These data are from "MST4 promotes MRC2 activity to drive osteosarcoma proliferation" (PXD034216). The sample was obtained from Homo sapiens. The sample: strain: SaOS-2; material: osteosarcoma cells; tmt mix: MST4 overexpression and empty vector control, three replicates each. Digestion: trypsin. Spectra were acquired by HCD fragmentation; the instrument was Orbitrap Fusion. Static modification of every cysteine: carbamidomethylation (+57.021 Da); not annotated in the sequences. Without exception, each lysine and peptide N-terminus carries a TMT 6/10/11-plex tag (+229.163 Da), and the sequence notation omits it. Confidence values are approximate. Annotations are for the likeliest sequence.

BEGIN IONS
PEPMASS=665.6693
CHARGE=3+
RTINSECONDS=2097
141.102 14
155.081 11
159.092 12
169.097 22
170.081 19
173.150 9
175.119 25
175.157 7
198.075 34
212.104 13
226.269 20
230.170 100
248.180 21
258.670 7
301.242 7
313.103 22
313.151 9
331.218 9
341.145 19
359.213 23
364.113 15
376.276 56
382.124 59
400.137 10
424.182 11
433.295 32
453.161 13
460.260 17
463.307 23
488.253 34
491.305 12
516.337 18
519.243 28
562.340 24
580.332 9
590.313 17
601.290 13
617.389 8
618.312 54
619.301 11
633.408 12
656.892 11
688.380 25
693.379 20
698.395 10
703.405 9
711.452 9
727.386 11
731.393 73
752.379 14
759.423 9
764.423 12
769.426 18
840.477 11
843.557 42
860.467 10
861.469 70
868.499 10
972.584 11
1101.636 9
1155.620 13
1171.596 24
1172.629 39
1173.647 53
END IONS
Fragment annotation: y1+ at 376.28 | y2+ at 433.30 | y3+ at 580.33 | y5+ at 752.38 | b1+ at 359.21 | b2+ at 519.24 | b3+ at 618.31 | b4+ at 731.39 | y3-CH4SO+ at 516.34 | y5-CH4SO+ at 688.38 | y6-CH4SO+ at 759.42 | y7-CH4SO+ at 860.47 | a1+ at 331.22 | a3+ at 590.31 | a4+ at 703.41 | int. PGG at 212.10 | int. PGGE at 341.15 | whole tag at 230.17
Ranked matches: {"ECVLPGGETAGDM(ox)GK": "99%"}
Modifications: oxidation on M13 | Calculated monoisotopic mass: 1993.9855 Da | Precursor error: +0.3 ppm | Bond coverage: 8 of 14 | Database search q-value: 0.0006 | From protein: DNA mismatch repair protein Msh2 (MSH2, P43246) | Location: 198-212 | Protein's organism: Homo sapiens | Residues the ladder does not order: P5-A10, G11-D12